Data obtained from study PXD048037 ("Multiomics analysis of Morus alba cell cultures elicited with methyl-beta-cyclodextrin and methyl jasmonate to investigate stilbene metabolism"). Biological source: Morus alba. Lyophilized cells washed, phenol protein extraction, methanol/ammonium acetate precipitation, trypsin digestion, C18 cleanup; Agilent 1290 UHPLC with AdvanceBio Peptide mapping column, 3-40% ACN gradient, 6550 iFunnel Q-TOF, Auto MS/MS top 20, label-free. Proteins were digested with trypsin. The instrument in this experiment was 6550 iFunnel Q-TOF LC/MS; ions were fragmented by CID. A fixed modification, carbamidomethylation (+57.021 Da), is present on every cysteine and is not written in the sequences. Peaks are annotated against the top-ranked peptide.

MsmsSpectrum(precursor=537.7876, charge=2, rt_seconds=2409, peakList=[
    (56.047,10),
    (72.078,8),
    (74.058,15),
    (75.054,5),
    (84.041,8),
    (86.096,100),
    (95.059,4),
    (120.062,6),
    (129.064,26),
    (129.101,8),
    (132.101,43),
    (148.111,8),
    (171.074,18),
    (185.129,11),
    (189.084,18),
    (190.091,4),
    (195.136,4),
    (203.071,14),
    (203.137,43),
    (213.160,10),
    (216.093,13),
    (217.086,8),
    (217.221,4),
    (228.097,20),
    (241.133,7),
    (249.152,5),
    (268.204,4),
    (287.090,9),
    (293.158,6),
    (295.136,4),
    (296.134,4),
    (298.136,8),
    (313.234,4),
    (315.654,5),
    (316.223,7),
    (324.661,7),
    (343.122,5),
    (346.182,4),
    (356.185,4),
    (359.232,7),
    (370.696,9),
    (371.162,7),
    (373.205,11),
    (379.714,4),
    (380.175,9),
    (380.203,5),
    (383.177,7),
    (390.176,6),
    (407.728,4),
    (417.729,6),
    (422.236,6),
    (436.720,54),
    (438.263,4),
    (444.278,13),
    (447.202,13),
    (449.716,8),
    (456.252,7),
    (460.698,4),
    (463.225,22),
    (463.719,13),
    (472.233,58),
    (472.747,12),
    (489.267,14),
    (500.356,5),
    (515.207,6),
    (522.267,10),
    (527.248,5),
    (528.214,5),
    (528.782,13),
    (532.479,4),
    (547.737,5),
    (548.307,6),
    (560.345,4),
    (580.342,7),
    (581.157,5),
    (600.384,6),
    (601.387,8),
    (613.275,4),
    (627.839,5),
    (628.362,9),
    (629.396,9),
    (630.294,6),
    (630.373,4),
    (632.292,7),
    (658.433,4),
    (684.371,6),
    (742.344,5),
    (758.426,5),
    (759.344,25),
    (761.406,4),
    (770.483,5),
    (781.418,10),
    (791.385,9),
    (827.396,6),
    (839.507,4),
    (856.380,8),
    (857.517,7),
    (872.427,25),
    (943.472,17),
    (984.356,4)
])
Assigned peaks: 132.101 y1+ +L, 203.137 y2+ +A, 316.223 y3+ +L, 444.278 y4+ +Q, 628.362 y6+ +PS, 447.202 b4+, 759.344 b7+ +PSQ, 380.175 b7++, 872.427 b8+ +L, 436.720 b8++, 943.472 b9+ +A, 472.233 b9++, 185.129 y2-H2O+, 613.275 b6-H2O+, 463.225 b9-H2O++, 463.719 b9-NH3++, 528.782 parent-H2O++, 74.058 Imm-T, 86.096 Imm-L/I
Potential peptides:
1. KGCTPSQLAL | fairly confident
PTMs: only the fixed ones; Elemental formula: C45H79N13O15S; Bonds covered: 5 of 9; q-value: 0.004; Peptide ends: one end was not made by the enzyme; Order not shown by the fragments: K1-T4, P5-S6